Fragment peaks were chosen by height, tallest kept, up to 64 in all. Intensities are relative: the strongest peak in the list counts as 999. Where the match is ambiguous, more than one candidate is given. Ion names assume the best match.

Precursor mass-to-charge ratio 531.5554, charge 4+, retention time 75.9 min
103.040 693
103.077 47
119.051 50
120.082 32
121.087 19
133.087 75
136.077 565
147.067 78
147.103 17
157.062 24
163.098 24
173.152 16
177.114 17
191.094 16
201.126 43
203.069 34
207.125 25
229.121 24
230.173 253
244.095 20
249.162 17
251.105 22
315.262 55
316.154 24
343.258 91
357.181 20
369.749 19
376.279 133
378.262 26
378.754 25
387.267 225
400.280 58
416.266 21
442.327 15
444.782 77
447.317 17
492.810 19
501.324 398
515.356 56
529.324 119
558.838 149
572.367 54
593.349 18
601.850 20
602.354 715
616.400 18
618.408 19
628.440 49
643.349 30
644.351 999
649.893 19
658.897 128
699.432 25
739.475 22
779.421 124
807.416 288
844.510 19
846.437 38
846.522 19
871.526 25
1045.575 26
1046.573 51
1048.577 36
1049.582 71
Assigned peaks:
376.279	y1
387.267	y4^2
444.782	y5^2
501.324	y6^2
558.838	y7^2
602.354	y8^2
658.897	y9^2
343.258	b1
400.280	b2
529.324	b3
644.351	b4
807.416	b5
515.356	y2-NH3
628.440	y3-NH3
378.754	y4-NH3^2
871.526	y5-NH3
492.810	y6-NH3^2
593.349	y8-H2O^2
649.893	y9-H2O^2
315.262	a1
779.421	a5
201.126	internal IS
203.069	internal SD
229.121	internal DL
244.095	internal DQ
316.154	internal ISD
357.181	internal LDQ
136.077	imm. Y
230.173	tag ion
First choice: [+229.1629]-IGEDYISDLDQLRK[+229.1629]
Certainty: very high
Formula: C88[13C]8H157N21[15N]2O30
Intensity explained: 73%
Cleavages seen: 11 of 13
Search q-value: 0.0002
Protein match: Glycogen phosphorylase, muscle form (Pygm, Q9WUB3)
Measured neutral mass: 2122.192 Da

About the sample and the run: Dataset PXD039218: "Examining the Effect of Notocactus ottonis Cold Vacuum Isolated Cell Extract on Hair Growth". Conditions of this sample: organism: Mus musculus; material: skin; treatment: vehicle (propylene glycol, ethanol, water); time: 1 week; fraction: 4. Protease: trypsin. The mass spectrometer used was Q Exactive, with HCD as the fragmentation method.